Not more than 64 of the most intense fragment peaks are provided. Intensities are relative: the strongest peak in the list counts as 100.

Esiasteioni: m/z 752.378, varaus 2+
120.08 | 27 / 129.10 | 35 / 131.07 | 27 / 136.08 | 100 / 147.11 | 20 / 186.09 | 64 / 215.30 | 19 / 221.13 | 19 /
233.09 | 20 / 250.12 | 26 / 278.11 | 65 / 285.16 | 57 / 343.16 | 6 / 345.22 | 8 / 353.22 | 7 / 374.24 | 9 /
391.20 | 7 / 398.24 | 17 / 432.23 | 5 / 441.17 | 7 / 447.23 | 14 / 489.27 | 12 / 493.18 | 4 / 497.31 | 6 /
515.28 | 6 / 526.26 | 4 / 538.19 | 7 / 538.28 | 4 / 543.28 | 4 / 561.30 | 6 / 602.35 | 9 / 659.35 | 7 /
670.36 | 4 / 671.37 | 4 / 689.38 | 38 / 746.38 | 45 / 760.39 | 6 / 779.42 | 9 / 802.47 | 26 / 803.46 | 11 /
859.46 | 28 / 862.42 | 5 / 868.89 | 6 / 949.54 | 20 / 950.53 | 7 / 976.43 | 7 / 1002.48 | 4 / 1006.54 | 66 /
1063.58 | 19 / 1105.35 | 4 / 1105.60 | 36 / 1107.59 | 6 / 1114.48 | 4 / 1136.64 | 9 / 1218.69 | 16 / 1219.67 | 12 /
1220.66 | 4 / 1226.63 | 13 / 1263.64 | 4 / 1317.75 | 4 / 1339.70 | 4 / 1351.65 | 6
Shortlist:
* YNYNFISIDNIK | 0.99
Formula: C70H102N16O21
Monoisotopic mass: 1502.7405 Da
Matched intensity: 42%
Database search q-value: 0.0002
Protein match: Replication protein A1, large subunit (PF3D7_0409600, Q9U0J0)
Location: 798-809
Observed mass: 1502.741 Da
Residues whose order the peaks leave open: Y1-N2, N10-I11
Annotated peaks: 136.08: immonium Y | 278.11: b2+ | 689.38: y6+ | 129.10: y1-H2O+ | 120.08: immonium F | 802.47: y7+ | 250.12: a2+ | 949.54: y8+ | 147.11: y1+ | 1063.58: y9+ | 1226.63: y10+ | 489.27: y4+ | 374.24: y3+ | 602.35: y5+ | 538.19: b4-NH3+ | 441.17: b3+ | 343.16: internal-IDN | 671.37: y6-H2O+

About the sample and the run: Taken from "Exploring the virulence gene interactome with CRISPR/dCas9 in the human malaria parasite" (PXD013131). Sample species: Plasmodium falciparum 3D7. The protease here was trypsin. Spectra from Q Exactive HF-X, fragmentation method HCD.